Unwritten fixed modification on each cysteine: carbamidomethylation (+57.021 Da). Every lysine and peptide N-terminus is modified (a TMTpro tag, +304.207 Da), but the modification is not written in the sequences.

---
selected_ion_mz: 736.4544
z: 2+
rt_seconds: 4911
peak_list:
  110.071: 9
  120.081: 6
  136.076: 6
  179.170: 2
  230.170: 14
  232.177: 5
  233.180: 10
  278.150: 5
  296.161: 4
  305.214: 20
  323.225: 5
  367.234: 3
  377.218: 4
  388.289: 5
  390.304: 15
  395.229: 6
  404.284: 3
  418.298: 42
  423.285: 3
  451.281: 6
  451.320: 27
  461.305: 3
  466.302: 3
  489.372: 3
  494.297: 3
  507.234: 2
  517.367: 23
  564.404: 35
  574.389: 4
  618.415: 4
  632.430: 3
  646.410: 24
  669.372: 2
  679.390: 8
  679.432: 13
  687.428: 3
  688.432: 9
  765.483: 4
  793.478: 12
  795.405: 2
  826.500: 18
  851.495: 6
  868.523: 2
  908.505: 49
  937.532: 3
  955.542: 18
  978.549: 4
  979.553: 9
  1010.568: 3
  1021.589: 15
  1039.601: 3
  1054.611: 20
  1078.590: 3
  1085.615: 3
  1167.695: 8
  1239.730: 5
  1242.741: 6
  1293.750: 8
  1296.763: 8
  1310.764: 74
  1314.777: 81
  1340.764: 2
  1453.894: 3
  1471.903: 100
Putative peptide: LVEFDLK - 0.99
Elemental formula: C57[13C]14H116N10[15N]4O18; Error: -0.0 ppm; Share of listed intensity explained: 55%; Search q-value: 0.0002; From protein: Phenylalanine--tRNA ligase, mitochondrial (Fars2, Q6AYQ3); Position in protein: 238-244; Organism: Rattus norvegicus; Precursor neutral mass: 1470.894 Da; Residues whose order the peaks leave open: none
Annotation:
- 120.081: Imm-F
- 305.214: intact tag
- 390.304: a1
- 418.298: b1
- 451.320: y1
- 489.372: a2
- 517.367: b2
- 564.404: y2
- 618.415: a3
- 646.410: b3
- 679.432: y3
- 765.483: a4
- 793.478: b4
- 826.500: y4
- 908.505: b5
- 937.532: y5-H2O
- 955.542: y5
- 1021.589: b6
- 1054.611: y6
- 1471.903: parent

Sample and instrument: The sample analysed here came from Rattus norvegicus. The digestion used trypsin. Instrument | Q Exactive HF.